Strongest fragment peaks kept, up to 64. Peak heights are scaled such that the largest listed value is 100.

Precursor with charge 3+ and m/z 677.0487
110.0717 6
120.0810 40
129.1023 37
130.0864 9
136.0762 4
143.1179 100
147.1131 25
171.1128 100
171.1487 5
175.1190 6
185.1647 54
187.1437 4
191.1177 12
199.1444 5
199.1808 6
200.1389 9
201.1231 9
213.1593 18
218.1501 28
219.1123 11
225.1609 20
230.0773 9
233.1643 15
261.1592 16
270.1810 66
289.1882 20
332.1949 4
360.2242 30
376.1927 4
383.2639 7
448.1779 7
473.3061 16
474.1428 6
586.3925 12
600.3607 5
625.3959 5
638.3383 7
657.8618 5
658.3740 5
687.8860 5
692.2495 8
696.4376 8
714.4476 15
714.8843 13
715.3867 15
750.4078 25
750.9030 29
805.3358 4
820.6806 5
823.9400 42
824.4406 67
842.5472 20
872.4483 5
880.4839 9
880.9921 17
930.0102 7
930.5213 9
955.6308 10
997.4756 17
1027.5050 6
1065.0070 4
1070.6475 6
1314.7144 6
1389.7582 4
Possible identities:
1. AVVIFANDEDIKQILAAAK 99%
Mods: none
Chemical formula: C92H153N23O28
Theoretical neutral mass: 2028.1255 Da
Error: -0.6 ppm
Share of listed intensity explained: 86%
Bond coverage: 17 of 18
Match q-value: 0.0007
Residues whose order the peaks leave open: A1-V2
Fragment matches:
* 147.11 = y1
* 218.15 = y2
* 289.19 = y3
* 360.22 = y4
* 473.31 = y5
* 586.39 = y6
* 714.45 = y7
* 842.55 = y8
* 955.63 = y9
* 1070.65 = y10
* 600.36 = y11^2+
* 1314.71 = y12
* 657.86 = y12^2+
* 714.88 = y13^2+
* 750.41 = y14^2+
* 823.94 = y15^2+
* 880.48 = y16^2+
* 930.01 = y17^2+
* 171.11 = b2
* 270.18 = b3
* 383.26 = b4
* 129.10 = y1-H2O
* 130.09 = y1-NH3
* 200.14 = y2-H2O
* 201.12 = y2-NH3
* 143.12 = a2
* 171.15 = internal VV-CO
* 185.16 = internal VI-CO
* 191.12 = internal FA-CO
* 199.14 = internal VV
* 213.16 = internal VI
* 219.11 = internal FA
* 230.08 = internal ND
* 233.16 = internal IF-CO
* 261.16 = internal IF
* 332.19 = internal IFA
* 120.08 = imm(F)
* 715.39 = y13^2+ 13C
* 750.90 = y14^2+ 13C
* 824.44 = y15^2+ 13C
* 880.99 = y16^2+ 13C

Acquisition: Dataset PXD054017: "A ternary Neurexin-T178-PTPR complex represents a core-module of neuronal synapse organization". Species listed for the study: Mus musculus and Rattus norvegicus. Conditions of this sample: genotype: T178B knockdown (shRNA); treatment: affinity purification with anti-PTPRS; method: Q Exactive HF-X, HCD top25. The protease used was trypsin.